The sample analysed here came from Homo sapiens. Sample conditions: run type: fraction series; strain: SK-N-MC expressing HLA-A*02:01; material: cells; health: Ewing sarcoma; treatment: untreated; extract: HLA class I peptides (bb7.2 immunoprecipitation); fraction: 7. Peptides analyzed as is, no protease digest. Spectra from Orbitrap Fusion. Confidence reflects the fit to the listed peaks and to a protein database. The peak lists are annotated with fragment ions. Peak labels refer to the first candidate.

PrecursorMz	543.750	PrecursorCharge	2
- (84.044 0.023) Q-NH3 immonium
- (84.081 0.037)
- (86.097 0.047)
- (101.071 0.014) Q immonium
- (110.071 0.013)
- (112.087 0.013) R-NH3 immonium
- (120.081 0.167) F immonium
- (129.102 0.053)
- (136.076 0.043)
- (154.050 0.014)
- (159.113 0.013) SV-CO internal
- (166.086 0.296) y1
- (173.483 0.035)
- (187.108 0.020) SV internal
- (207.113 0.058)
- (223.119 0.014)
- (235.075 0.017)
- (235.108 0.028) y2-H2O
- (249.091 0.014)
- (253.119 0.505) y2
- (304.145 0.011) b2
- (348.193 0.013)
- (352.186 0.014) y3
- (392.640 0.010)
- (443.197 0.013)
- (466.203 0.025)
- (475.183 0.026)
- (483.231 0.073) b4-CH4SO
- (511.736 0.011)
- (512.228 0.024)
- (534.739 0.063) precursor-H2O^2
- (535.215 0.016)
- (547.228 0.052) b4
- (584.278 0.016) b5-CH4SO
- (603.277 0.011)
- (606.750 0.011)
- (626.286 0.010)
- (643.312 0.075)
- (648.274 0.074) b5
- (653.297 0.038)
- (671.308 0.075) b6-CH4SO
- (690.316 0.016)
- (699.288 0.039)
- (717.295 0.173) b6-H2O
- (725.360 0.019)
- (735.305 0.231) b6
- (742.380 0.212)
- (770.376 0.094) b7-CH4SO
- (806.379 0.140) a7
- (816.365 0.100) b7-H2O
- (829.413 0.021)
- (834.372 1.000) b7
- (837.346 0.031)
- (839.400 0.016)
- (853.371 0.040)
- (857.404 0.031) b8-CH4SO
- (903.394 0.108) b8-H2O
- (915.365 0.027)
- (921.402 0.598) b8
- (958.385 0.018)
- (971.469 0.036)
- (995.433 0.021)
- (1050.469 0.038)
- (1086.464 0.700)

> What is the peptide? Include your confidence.
RM(+15.99)QDTSVSF (almost certain)

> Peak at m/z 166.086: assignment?
The peak at m/z 166.086 comes from y1, that is, the last residue (F), charge 1+.

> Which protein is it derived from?
Mitochondrial import receptor subunit TOM40 homolog (TOMM40, O96008), residues 293 to 301.

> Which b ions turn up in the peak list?
b2, b4, b5, b6, b7 and b8.